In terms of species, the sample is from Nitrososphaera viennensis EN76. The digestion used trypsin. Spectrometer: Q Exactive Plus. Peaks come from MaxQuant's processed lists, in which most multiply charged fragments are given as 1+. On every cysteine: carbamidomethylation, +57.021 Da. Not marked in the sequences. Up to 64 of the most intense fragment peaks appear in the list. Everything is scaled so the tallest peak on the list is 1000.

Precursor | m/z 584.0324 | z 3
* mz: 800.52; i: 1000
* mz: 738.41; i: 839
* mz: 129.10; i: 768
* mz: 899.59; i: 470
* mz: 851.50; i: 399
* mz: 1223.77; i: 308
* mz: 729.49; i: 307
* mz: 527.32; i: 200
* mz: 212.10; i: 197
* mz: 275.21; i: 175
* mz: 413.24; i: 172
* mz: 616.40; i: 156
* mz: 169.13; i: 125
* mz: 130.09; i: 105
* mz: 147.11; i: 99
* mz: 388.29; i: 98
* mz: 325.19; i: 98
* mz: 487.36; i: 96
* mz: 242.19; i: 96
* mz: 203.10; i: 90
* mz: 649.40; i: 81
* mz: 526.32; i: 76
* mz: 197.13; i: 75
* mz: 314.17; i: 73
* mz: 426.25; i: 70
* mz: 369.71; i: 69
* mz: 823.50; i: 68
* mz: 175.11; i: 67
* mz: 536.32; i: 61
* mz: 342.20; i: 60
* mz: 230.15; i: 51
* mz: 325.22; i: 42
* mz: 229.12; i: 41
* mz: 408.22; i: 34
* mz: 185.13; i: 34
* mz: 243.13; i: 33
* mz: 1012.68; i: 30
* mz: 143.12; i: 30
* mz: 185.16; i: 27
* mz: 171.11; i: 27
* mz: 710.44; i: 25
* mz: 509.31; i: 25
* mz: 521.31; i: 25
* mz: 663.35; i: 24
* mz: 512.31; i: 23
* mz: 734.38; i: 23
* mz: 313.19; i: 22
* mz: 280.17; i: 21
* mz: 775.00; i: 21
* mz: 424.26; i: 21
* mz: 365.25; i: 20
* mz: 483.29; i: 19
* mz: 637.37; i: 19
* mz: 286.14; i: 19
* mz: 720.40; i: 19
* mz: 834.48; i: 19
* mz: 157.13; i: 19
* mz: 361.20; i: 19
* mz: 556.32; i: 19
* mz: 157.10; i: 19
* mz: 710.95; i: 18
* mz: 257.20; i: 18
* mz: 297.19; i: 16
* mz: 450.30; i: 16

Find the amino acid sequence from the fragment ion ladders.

For precursor m/z 584.0324 and charge 3+: neutral mass 1749.075 Da.

y ladder as read from the C-terminus, with water plus a proton (19.018) as the base:
y1 147.11: +128.09 = K
y2 275.21: +128.10 = K
y3 388.29: +113.08 = L/I
y4 487.36: +99.07 = V
y5 616.40: +129.04 = E
y6 729.49: +113.09 = L/I
y7 800.52: +71.03 = A
y8 899.59: +99.07 = V
y9 1012.68: +113.09 = L/I
y11 1223.77: +211.09 = possibly N + P (order not shown)
Subtracting the last y ion from MH+: 526.31 = residues left unassigned

b series | from N-terminus | start H+ (1.007):
b2 203.10: +202.09 = possibly A + M, or T + T (order not shown)
b(n) 527.32: +324.22 = residues left unassigned
b(n) 738.41: +211.09 = possibly N + P (order not shown)
b(n) 851.50: +113.09 = L/I

From these steps alone: [202.09 Da][324.22 Da][211.09 Da]LVALEVLKK. L is written for L/I.

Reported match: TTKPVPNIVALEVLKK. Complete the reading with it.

Gap 202.09 -> TT (202.095)
Gap 324.22 -> KPV (324.216)
Gap 211.09 -> PN (211.096)
Total: 1749.076 Da calculated, 1749.075 Da from the precursor.

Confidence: 0.99
Peak annotations: 147.11 is y1 | 275.21 is y2 | 388.29 is y3 | 487.36 is y4 | 616.40 is y5 | 729.49 is y6 | 365.25 is y6^2 | 800.52 is y7 | 899.59 is y8 | 450.30 is y8^2 | 1012.68 is y9 | 1223.77 is y11 | 203.10 is b2 | 527.32 is b5 | 738.41 is b7 | 369.71 is b7^2 | 851.50 is b8 | 426.25 is b8^2 | 129.10 is y1-18 | 130.09 is y1-17 | 257.20 is y2-18 | 313.19 is b3-18 | 314.17 is b3-17 | 157.10 is b3-18^2 | 509.31 is b5-18 | 361.20 is b7-17^2 | 834.48 is b8-17 | 175.11 is a2 | 823.50 is a8 | 143.12 is internal VA-28 | 157.13 is internal AL-28 | 169.13 is internal PV-28 | 171.11 is internal VA | 185.13 is internal AL | 197.13 is internal PV | 212.10 is internal PN | 229.12 is internal EV | 230.15 is internal TK | 242.19 is internal LK | 243.13 is internal LE | 325.19 is internal PNI | 325.22 is internal KPV | 342.20 is internal LEV | 408.22 is internal PVPN | 413.24 is internal VALE | 424.26 is internal VPNI | 521.31 is internal PVPNI